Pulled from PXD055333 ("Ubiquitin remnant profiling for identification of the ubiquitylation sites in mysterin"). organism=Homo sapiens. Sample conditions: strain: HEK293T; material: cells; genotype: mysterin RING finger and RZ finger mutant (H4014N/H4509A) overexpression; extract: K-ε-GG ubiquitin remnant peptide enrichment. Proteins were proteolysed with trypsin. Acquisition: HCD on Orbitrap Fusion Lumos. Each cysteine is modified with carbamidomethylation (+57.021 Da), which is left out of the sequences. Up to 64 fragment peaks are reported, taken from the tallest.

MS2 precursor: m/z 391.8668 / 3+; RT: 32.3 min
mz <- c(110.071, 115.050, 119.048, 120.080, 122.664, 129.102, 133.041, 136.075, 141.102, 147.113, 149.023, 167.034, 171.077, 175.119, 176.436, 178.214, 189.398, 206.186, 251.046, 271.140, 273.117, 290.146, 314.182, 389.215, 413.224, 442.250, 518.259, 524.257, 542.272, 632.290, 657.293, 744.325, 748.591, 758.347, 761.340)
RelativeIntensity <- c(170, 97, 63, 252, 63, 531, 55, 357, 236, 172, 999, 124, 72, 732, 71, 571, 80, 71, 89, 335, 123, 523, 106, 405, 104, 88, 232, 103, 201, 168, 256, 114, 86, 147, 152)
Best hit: AK[+114.0429]VENEVDR
Confidence: almost certain, 99%
Alternative assignments: none close
PTMs: a diglycine remnant of ubiquitin on K2
Formula: C47H80N16O19
Explained intensity: 32%
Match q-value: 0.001
Observed mass: 1172.579 Da
Order taken from the database: A1-K2
Matched peaks: 175.119 (y1) | 290.146 (y2) | 389.215 (y3) | 518.259 (y4) | 632.290 (y5) | 761.340 (y6) | 314.182 (b2) | 273.117 (y2-NH3) | 744.325 (y6-NH3)